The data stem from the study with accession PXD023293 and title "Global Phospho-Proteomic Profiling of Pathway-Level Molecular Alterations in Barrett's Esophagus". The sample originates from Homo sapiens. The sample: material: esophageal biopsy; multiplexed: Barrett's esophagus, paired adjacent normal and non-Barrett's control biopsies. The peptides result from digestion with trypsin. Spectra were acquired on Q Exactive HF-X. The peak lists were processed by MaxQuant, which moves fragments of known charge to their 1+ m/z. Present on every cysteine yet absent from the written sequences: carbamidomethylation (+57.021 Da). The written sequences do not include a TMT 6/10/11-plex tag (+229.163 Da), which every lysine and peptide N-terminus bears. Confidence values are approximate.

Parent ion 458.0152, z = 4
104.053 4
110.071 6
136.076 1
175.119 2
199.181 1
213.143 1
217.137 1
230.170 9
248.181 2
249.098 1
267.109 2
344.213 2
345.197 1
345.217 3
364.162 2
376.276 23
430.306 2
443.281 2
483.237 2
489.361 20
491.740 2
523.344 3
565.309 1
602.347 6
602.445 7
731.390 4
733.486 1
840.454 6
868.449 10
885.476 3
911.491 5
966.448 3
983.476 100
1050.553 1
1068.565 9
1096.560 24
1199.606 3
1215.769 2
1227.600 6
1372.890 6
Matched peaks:
y1 376.276
y2 489.361
y3 602.445
y4 733.486
b3 602.347
b4 731.390
b5 868.449
b6 983.476
b7 1096.560
b8 1227.600
b6-17 966.448
b6-18^2+ 483.237
a5 840.454
a7 1068.565
a8 1199.606
int. EH-18 249.098
int. EH 267.109
Imm-M 104.053
Imm-H 110.071
tag ion 230.170
Sequence: RTDEHDLMLLK
Conf.: near certain
Competing matches: none in contention
Formula: C74[13C]8H139N19[15N]2O23S | Calculated mass: 1828.0282 Da | Intensity explained: 85% | From protein: Kallikrein-10 (KLK10, O43240) | Protein positions: 132-142 | Species: Homo sapiens | Precursor neutral mass: 1828.032 Da | Order not fixed by the main ion series: R1-D3